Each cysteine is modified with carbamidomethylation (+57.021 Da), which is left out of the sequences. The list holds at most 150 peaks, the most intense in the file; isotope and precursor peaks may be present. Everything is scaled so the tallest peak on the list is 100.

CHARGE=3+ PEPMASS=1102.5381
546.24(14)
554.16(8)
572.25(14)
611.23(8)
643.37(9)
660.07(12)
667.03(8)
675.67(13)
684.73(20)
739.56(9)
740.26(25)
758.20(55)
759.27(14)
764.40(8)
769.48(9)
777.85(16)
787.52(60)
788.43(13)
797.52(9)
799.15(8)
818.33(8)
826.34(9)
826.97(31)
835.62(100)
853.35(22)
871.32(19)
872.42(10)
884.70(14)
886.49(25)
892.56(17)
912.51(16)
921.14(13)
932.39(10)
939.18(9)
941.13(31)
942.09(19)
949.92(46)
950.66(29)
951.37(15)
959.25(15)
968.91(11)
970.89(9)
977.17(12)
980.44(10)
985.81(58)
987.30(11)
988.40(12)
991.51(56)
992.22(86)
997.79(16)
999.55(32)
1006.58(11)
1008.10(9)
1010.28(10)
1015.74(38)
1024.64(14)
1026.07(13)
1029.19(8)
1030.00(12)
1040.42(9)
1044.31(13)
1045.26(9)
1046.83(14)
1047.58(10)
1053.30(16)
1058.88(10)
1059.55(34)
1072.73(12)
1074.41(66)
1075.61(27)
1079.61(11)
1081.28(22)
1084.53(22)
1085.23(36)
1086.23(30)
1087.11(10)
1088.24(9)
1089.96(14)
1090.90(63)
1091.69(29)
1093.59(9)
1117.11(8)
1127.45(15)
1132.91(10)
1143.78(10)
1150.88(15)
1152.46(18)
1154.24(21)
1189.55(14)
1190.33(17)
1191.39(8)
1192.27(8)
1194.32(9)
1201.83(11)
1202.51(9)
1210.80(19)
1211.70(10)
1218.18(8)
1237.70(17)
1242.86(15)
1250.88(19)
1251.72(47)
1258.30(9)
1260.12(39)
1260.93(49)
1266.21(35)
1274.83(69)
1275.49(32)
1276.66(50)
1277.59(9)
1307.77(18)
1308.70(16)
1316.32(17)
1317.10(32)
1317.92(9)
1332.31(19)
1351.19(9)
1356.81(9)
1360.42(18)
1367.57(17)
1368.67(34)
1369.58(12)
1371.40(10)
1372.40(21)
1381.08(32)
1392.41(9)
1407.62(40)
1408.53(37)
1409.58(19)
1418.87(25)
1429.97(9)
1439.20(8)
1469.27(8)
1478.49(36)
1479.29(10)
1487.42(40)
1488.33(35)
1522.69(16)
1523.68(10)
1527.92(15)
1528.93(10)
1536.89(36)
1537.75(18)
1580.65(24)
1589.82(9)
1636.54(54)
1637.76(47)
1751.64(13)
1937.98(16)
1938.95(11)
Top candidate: MSDHTADLKKQIWDNDMSDSTVLQNVVSK
Conf.: firm, 99%
Alternative assignments: nothing close
PTMs: none | Mass error: +6.7 ppm | Bonds covered: 22 of 28 | Protein: Foldase protein PrsA 1 (prsA1, Q88X05) | Position in protein: 239-267 | Stretches of unproven order: M1-D3, H4-T5, S20-T21, N25-V26, S28-K29
Fragment ions:
- 835.62: b14(2+)
- 1274.83: y22(2+)
- 1074.41: y10
- 787.52: y7
- 991.51: y26(3+)
- 758.20: b7
- 1636.54: y15
- 1276.66: y12
- 949.92: b16(2+)
- 1487.42: b26(2+)
- 1407.62: y13
- 1260.12: b22(2+)
- 1015.74: b17(2+)
- 1408.53: y13 isotope
- 1536.89: b27(2+)
- 1368.67: b12
- 999.55: b9
- 1317.10: b23(2+)
- 1381.08: b24(2+)
- 1075.61: y10 isotope
- 886.49: y8
- 1154.24: y20(2+)
- 1332.31: y23(2+)
- 1210.80: b21(2+)
- 871.32: b8
- 1367.57: y24(2+)
- 892.56: b15(2+)
- 777.85: b13(2+)
- 1522.69: y14
- 1127.45: b10
- 1189.55: y11
- 572.25: b5
- 546.24: y5
- 759.27: b7 isotope
- 1089.96: y19(2+)
- 1026.07: y18(2+)
- 1751.64: y16
- 788.43: y7 isotope
- 1369.58: b12 isotope
- 1058.88: b18(2+) or y28(3+)
- 1523.68: y14 isotope
- 872.42: b8 isotope
- 1277.59: y12 isotope
- 554.16: b5-H2O
- 1218.18: y21(2+)

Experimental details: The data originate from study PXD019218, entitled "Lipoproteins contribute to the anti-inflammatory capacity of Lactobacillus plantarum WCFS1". Source species: Lactiplantibacillus plantarum WCFS1. Sample conditions: strain: WCFS1; material: culture supernatant proteins; medium: chemically defined medium; extract: TCA precipitation, SDS-PAGE gel slices; genotype: lgt deletion mutant; fraction: gel slice 5. Proteolysis: trypsin. The peptide ions were fragmented by CID; the mass spectrometer was LTQ Orbitrap. The fragment scans are low resolution (about ±0.5 m/z).